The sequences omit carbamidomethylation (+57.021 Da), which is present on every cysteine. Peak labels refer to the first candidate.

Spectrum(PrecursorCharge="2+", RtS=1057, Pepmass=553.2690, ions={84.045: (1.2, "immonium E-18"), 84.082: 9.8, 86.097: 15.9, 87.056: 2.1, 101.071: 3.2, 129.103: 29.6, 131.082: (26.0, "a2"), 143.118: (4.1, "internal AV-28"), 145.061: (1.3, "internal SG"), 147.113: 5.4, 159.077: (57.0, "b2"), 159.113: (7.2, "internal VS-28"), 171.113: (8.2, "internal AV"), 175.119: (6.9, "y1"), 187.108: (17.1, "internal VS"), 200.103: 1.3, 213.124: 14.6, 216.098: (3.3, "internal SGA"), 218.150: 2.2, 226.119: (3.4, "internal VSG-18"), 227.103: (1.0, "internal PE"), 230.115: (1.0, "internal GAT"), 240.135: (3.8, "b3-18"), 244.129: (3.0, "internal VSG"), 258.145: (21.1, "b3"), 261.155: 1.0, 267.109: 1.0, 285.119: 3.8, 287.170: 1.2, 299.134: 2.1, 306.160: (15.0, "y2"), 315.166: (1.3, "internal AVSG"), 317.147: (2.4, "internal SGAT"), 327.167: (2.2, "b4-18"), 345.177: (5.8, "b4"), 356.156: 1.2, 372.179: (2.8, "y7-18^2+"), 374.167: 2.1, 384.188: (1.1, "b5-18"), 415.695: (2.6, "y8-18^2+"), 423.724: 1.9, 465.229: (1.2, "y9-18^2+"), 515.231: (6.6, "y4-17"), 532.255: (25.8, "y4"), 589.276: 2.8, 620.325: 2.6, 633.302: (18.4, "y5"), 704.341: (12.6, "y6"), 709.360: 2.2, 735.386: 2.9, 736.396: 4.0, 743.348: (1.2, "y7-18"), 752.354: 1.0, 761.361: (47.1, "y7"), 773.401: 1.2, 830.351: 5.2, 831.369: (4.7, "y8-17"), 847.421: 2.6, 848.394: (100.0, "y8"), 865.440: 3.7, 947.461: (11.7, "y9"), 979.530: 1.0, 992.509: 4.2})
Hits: {"SAVSGATPEMR": "99%"}
Mods: none
Chemical formula: C44H76N14O17S
Theoretical neutral mass: 1104.5234 Da
Explained intensity: 76%
Cleavages seen: 8 of 10
Protein match: Methionine--tRNA ligase (metG, Q7N6J6)
Protein positions: 176-186
Organism: Photorhabdus laumondii
Measured neutral mass: 1104.523 Da
Residues whose order the peaks leave open: S1-A2, P8-E9

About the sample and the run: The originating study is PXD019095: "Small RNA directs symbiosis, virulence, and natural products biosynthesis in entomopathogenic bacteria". Source organism: Photorhabdus laumondii. Protease: trypsin. Recorded on Q Exactive.